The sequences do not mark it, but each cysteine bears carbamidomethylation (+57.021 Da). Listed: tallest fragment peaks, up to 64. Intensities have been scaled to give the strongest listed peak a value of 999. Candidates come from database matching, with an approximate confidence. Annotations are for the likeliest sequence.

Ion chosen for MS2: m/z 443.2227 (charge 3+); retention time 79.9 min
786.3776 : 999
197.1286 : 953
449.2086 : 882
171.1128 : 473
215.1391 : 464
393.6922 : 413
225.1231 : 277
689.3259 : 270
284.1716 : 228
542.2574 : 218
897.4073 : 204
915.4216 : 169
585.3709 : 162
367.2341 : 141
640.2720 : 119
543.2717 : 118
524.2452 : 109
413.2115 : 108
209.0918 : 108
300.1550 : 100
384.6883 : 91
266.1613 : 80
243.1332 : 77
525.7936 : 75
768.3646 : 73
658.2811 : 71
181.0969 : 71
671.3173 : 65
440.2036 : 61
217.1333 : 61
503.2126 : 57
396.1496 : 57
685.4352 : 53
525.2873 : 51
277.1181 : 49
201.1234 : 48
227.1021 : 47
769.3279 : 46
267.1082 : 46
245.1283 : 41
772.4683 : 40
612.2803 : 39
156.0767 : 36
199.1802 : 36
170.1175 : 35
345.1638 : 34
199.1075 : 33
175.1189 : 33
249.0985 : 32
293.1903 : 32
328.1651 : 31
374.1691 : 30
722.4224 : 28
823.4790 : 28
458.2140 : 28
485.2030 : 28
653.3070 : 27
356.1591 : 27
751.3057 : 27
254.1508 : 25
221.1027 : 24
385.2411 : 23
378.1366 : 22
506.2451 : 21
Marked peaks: y2 284.1716; y3 413.2115; y4 542.2574; y5 689.3259; y5++ 345.1638; y6 786.3776; y6++ 393.6922; y7 915.4216; y7++ 458.2140; y9++ 543.2717; b2 243.1332; b3 300.1550; y2-H2O 266.1613; y4-H2O 524.2452; y5-H2O 671.3173; y6-H2O 768.3646; y6-H2O++ 384.6883; y7-H2O 897.4073; y7-H2O++ 449.2086; y8-NH3++ 506.2451; b2-H2O 225.1231; a2 215.1391; int(LG) 171.1128; int(EP-CO) 199.1075; int(EP-H2O) 209.0918; int(PF-CO) 217.1333; int(EP) 227.1021; int(PF) 245.1283; int(EH-H2O) 249.0985; int(EH) 267.1082; int(FE) 277.1181; int(EPF-H2O) 356.1591; int(EPF) 374.1691; int(EEH) 396.1496; int(EPFE) 503.2126; int(PFEEH) 640.2720
Suggested sequence: ELGIEPFEEHK
Probability correct: 99%
Modified residues: none; Calculated monoisotopic mass: 1326.6456 Da; Explained intensity: 73%; Bonds covered: 8 of 10; Protein match: N(4)-bis(aminopropyl)spermidine synthase (bpsA, O67635); Measured neutral mass: 1326.646 Da; Order taken from the database: E1-L2, H10-K11

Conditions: Sample source (organism): Aquifex aeolicus. Experimental condition: strain: VF5; material: cells; medium: SME mineral medium with thiosulfate under H2/CO2; time: late exponential phase; extract: total protein extract (5% SDS), S-Trap digestion. Digest: trypsin. Acquisition details: instrument Q Exactive, fragmentation HCD.